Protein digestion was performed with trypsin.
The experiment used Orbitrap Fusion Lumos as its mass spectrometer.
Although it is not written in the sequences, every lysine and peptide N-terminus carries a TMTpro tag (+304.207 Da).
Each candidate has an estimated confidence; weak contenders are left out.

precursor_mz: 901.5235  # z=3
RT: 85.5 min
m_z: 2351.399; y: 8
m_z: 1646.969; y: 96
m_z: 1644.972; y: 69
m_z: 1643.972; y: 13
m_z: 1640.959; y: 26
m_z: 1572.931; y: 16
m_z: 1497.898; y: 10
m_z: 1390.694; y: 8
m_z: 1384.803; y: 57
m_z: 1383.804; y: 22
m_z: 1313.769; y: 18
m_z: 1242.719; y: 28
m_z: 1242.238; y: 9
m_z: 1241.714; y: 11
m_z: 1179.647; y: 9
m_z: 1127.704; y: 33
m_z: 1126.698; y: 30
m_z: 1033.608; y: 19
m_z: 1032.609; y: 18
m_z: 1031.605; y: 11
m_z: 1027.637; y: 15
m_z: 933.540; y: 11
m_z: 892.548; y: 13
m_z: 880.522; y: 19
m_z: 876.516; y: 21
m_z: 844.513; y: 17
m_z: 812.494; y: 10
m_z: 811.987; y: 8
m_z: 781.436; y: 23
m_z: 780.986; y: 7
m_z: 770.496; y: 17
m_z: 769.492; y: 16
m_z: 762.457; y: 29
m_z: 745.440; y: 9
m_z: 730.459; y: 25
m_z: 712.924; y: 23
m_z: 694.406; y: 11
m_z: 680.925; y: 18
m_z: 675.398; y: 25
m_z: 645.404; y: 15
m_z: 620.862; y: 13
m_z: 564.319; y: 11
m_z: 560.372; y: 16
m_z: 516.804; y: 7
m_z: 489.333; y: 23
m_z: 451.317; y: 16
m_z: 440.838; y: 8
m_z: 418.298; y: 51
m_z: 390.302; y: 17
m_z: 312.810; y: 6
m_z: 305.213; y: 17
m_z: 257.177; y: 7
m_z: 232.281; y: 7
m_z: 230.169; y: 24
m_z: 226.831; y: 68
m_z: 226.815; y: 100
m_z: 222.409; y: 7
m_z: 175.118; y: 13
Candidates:
#1 M[Oxidation]NKEILAVVEAVSNEK - almost certain
Error: -0.7 ppm
Bonds covered: 9 of 15
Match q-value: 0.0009
Measured neutral mass: 2701.549 Da
Order not shown by the fragments: M1-E4, L6-A7, A11-V12, N14-E15
Peak assignments:
m_z: 2351.399; y: 8; annotation: ?
m_z: 1646.969; y: 96; annotation: ?
m_z: 1644.972; y: 69; annotation: ?
m_z: 1643.972; y: 13; annotation: ?
m_z: 1640.959; y: 26; annotation: ?
m_z: 1572.931; y: 16; annotation: ?
m_z: 1497.898; y: 10; annotation: ?
m_z: 1390.694; y: 8; annotation: ?
m_z: 1384.803; y: 57; annotation: ?
m_z: 1383.804; y: 22; annotation: ?
m_z: 1313.769; y: 18; annotation: ?
m_z: 1242.719; y: 28; annotation: ?
m_z: 1242.238; y: 9; annotation: ?
m_z: 1241.714; y: 11; annotation: ?
m_z: 1179.647; y: 9; annotation: y8
m_z: 1127.704; y: 33; annotation: ?
m_z: 1126.698; y: 30; annotation: ?
m_z: 1033.608; y: 19; annotation: ?
m_z: 1032.609; y: 18; annotation: ?
m_z: 1031.605; y: 11; annotation: ?
m_z: 1027.637; y: 15; annotation: ?
m_z: 933.540; y: 11; annotation: y6-18
m_z: 892.548; y: 13; annotation: ?
m_z: 880.522; y: 19; annotation: ?
m_z: 876.516; y: 21; annotation: b10^2+
m_z: 844.513; y: 17; annotation: ?
m_z: 812.494; y: 10; annotation: b9^2+ M+1
m_z: 811.987; y: 8; annotation: b9^2+
m_z: 781.436; y: 23; annotation: y4
m_z: 780.986; y: 7; annotation: ?
m_z: 770.496; y: 17; annotation: ?
m_z: 769.492; y: 16; annotation: ?
m_z: 762.457; y: 29; annotation: b8^2+
m_z: 745.440; y: 9; annotation: ?
m_z: 730.459; y: 25; annotation: ?
m_z: 712.924; y: 23; annotation: b7^2+
m_z: 694.406; y: 11; annotation: y3
m_z: 680.925; y: 18; annotation: ?
m_z: 675.398; y: 25; annotation: ?
m_z: 645.404; y: 15; annotation: ?
m_z: 620.862; y: 13; annotation: b5^2+
m_z: 564.319; y: 11; annotation: b4^2+
m_z: 560.372; y: 16; annotation: ?
m_z: 516.804; y: 7; annotation: ?
m_z: 489.333; y: 23; annotation: ?
m_z: 451.317; y: 16; annotation: y1
m_z: 440.838; y: 8; annotation: ?
m_z: 418.298; y: 51; annotation: ?
m_z: 390.302; y: 17; annotation: ?
m_z: 312.810; y: 6; annotation: ?
m_z: 305.213; y: 17; annotation: whole tag
m_z: 257.177; y: 7; annotation: ?
m_z: 232.281; y: 7; annotation: ?
m_z: 230.169; y: 24; annotation: ?
m_z: 226.831; y: 68; annotation: ?
m_z: 226.815; y: 100; annotation: ?
m_z: 222.409; y: 7; annotation: ?
m_z: 175.118; y: 13; annotation: ?
Probably mixed in: LAADVTGVPTLLVAR, charge 2, m/z 900.55; its peaks: 175.118 is y1 | 489.333 is b2 | 560.372 is b3 | 675.398 is b4 | 769.492 is y7 | 1031.605 is b8